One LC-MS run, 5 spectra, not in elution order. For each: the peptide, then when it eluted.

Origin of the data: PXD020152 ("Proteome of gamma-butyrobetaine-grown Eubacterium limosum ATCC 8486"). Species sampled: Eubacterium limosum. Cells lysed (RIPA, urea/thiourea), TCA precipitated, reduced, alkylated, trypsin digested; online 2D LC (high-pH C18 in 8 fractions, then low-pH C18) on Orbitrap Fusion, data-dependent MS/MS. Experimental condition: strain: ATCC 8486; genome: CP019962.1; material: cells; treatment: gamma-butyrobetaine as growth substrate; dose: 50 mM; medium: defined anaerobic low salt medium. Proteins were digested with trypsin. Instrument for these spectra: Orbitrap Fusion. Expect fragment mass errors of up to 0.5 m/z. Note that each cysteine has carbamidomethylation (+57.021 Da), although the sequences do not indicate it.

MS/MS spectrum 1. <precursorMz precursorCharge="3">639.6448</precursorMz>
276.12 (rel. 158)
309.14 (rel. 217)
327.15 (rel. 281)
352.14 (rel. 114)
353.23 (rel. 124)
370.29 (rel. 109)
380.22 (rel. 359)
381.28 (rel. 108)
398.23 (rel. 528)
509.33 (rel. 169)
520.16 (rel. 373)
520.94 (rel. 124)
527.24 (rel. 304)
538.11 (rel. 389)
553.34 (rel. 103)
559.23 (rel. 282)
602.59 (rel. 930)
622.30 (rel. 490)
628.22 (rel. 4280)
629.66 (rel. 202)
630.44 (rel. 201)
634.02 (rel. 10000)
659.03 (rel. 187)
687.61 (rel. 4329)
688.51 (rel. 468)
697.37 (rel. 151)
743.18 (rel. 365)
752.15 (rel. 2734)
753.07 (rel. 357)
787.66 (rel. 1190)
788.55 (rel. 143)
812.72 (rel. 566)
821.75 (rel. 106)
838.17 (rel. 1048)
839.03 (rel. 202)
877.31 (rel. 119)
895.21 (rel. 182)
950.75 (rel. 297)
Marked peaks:
* 538.11 = y9²⁺
* 602.59 = y10²⁺
* 687.61 = y12²⁺
* 752.15 = y13²⁺
* 787.66 = y14²⁺
* 838.17 = y15²⁺
* 559.23 = y15³⁺
* 327.15 = b3-NH3
* 398.23 = b4-NH3
* 527.24 = b5-NH3
* 634.02 = prec-H2O³⁺
Top candidate: QNTAEGIENEINKAEEK
P(correct): 99%
Recorded at 27.0 min

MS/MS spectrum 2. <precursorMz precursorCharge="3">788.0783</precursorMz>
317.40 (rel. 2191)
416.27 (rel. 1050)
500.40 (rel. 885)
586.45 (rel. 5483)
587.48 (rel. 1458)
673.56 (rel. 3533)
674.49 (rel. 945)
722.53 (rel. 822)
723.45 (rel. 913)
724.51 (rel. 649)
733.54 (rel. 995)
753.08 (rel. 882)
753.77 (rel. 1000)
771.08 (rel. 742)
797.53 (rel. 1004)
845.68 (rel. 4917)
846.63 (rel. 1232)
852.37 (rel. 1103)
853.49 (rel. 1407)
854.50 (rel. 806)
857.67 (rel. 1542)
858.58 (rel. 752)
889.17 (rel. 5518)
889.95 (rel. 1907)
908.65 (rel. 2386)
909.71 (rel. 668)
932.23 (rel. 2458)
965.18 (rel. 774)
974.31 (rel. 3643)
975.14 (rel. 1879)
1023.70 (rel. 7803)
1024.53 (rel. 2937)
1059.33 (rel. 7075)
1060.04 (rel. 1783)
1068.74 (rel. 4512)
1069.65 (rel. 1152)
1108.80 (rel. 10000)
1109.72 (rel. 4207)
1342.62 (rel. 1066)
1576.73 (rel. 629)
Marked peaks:
* 317.40 = y3
* 416.27 = y4
* 586.45 = y6
* 673.56 = y7
* 857.67 = y9
* 932.23 = y18²⁺
* 1068.74 = y21²⁺
* 500.40 = b5
* 797.53 = b8
* 1342.62 = b13
* 753.77 = b14²⁺
* 1576.73 = b15
* 845.68 = b16²⁺
* 889.17 = b17²⁺
* 974.31 = b19²⁺
* 1023.70 = b20²⁺
* 1059.33 = b21²⁺
* 1108.80 = b22²⁺
* 908.65 = b18-H2O²⁺
* 965.18 = b19-H2O²⁺
* 587.48 = y6 13C
* 674.49 = y7 13C
* 858.58 = y9 13C
Top candidate: IIDASPAEVEMADYAISGLVAVK
P(correct): 99%
Recorded at 39.8 min

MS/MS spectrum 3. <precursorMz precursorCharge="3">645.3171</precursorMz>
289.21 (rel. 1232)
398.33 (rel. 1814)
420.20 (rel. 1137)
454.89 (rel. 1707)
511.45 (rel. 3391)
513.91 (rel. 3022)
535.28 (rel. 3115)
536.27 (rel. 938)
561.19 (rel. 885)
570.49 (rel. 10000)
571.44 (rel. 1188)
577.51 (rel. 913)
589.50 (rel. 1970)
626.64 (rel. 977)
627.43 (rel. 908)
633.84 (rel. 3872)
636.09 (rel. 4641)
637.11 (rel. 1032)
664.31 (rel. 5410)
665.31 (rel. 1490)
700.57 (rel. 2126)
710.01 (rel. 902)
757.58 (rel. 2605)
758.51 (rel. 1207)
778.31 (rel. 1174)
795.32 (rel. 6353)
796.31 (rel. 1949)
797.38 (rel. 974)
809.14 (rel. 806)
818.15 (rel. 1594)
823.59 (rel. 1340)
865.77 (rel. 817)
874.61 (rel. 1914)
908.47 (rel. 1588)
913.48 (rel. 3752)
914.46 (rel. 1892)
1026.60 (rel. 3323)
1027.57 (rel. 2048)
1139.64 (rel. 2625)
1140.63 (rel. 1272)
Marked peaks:
* 289.21 = y2
* 420.20 = y3
* 535.28 = y4
* 664.31 = y5
* 795.32 = y6
* 398.33 = y6²⁺
* 908.47 = y7
* 454.89 = y7²⁺
* 511.45 = y8²⁺
* 589.50 = y10²⁺
* 710.01 = y12²⁺
* 818.15 = y14²⁺
* 874.61 = y15²⁺
* 913.48 = b9
* 1026.60 = b10
* 513.91 = b10²⁺
* 1139.64 = b11
* 570.49 = b11²⁺
* 636.09 = b12²⁺
* 700.57 = b13²⁺
* 823.59 = b15²⁺
* 778.31 = y6-NH3
* 809.14 = y14-H2O²⁺
* 561.19 = y9²⁺ or b11-H2O²⁺
* 536.27 = y4 13C
* 665.31 = y5 13C
* 796.31 = y6 13C
* 914.46 = b9 13C
* 1027.57 = b10 13C
* 1140.63 = b11 13C
Top candidate: ADLSEQLGVLLMEDMNR
P(correct): 99%
Recorded at 39.4 min

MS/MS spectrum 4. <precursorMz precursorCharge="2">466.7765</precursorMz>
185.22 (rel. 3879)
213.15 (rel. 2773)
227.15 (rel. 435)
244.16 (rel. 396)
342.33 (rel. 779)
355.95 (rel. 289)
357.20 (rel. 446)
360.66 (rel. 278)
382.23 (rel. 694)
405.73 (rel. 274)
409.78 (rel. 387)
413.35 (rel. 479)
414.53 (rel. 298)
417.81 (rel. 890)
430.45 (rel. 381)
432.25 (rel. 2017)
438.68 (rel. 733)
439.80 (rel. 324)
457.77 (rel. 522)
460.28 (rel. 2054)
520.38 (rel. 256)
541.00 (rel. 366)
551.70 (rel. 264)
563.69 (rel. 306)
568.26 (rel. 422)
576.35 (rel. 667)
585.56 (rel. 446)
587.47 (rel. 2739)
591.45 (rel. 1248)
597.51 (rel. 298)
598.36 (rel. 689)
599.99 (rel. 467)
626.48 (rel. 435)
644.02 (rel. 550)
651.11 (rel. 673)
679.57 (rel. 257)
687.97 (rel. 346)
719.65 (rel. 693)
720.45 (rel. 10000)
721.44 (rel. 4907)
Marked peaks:
* 244.16 = y2
* 357.20 = y3
* 520.38 = y4
* 591.45 = y5
* 720.45 = y6
* 213.15 = b2
* 342.33 = b3
* 413.35 = b4
* 576.35 = b5
* 227.15 = y2-NH3
* 185.22 = a2
* 721.44 = y6 13C
Top candidate: VIEAYLPK
P(correct): 99%
Recorded at 27.3 min

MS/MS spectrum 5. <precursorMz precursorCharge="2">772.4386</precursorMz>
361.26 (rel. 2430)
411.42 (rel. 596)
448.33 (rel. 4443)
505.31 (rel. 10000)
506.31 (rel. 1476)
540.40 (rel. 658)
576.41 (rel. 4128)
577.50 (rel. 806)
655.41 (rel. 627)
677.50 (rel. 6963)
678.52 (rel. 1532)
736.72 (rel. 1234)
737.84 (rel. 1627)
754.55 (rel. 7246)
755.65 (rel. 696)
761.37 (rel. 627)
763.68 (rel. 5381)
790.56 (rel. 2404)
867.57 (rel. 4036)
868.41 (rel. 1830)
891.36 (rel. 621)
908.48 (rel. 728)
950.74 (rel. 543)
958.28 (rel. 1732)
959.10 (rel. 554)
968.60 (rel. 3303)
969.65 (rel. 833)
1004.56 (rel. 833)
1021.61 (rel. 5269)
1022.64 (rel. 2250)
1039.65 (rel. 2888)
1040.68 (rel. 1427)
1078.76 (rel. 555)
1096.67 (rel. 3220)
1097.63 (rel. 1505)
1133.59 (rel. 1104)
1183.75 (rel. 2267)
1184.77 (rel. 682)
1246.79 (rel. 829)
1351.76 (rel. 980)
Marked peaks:
* 361.26 = y3
* 448.33 = y4
* 505.31 = y5
* 576.41 = y6
* 677.50 = y7
* 790.56 = y8
* 1004.56 = y10
* 1133.59 = y11
* 1246.79 = y12
* 411.42 = b4
* 540.40 = b5
* 655.41 = b6
* 754.55 = b7
* 867.57 = b8
* 968.60 = b9
* 1039.65 = b10
* 1096.67 = b11
* 1183.75 = b12
* 950.74 = b9-H2O
* 1021.61 = b10-H2O
* 1078.76 = b11-H2O
* 1351.76 = b14-H2O
* 763.68 = prec-H2O²⁺
* 506.31 = y5 13C
* 577.50 = y6 13C
* 678.52 = y7 13C
* 755.65 = b7 13C
* 868.41 = b8 13C
* 969.65 = b9 13C
* 1022.64 = b10-H2O 13C
* 1040.68 = b10 13C
* 1097.63 = b11 13C
* 1184.77 = b12 13C
Top candidate: AIIIEDVITAGSSVR
P(correct): 99%
Recorded at 33.8 min